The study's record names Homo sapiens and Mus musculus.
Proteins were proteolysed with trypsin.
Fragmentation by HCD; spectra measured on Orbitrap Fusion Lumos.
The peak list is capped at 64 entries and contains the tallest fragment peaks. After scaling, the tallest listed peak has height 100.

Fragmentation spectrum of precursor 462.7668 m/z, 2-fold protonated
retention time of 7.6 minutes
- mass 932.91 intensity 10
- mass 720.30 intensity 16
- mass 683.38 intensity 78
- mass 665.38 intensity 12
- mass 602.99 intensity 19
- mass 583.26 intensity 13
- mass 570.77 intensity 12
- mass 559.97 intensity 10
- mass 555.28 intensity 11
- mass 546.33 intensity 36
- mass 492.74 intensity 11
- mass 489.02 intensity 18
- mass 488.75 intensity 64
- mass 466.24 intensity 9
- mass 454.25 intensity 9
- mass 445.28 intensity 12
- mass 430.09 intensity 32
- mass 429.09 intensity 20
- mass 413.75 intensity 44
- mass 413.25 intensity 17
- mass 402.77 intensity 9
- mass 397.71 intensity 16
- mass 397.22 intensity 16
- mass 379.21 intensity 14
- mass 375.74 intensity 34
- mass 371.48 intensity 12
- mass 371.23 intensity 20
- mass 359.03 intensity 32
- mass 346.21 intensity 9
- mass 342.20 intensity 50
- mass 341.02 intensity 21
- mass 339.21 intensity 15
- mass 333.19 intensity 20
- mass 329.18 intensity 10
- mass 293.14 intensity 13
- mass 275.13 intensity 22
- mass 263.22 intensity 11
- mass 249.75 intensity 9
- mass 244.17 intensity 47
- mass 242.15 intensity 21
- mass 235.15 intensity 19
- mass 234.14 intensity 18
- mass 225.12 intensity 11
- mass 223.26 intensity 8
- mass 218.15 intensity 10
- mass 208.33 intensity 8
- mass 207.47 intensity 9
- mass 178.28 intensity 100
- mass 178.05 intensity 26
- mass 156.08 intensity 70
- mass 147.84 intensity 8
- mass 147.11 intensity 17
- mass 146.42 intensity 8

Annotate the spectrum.
ion	m/z
y1 +K	147.11
y2 +A	218.15
y3 +Q	346.21
y4 +V	445.28
y5 +T	546.33
y6 +H	683.38
y6^2+	342.20
b2 +LQ	242.15
b3 +H	379.21
y3-17	329.18
y6-18	665.38
y6-18^2+	333.19
y7-18^2+	397.22
y7-17^2+	397.71
b2-17	225.12
p-17^2+	454.25
internal QHTV	466.24

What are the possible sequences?
LQHTVQAK
Confidence: confident

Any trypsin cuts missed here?
No missed cleavages.